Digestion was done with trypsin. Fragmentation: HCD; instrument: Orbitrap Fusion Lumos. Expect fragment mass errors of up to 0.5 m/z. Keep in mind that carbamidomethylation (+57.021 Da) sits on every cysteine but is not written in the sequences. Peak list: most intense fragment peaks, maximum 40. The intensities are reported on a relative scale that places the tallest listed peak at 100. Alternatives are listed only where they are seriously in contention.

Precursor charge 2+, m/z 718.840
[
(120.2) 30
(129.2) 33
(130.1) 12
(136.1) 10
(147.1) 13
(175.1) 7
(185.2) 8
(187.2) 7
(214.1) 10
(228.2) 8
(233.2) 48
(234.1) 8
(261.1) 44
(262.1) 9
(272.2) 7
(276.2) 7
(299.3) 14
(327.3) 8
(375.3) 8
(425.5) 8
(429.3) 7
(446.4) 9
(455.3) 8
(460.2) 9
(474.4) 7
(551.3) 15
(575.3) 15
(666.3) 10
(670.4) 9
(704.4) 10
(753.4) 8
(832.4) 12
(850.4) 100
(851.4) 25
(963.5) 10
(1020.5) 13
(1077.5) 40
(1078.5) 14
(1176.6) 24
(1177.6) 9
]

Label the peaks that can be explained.
y7 (850.4), a2 (233.2), b2 (261.1), y10 (1077.5), y1-H2O (129.2), F immonium (120.2), y7 isotope (851.4), y11 (1176.6), y4 (551.3), y10 isotope (1078.5), y1 (147.1), y9 (1020.5), y7-H2O (832.4), y5 (666.3), y8 (963.5), a5 (446.4), y11 isotope (1177.6), y2 (276.2), b5 (474.4)

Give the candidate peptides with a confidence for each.
- LFVGGLPSDCDEK, probability 99%

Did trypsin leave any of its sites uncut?
Missed cleavages: none.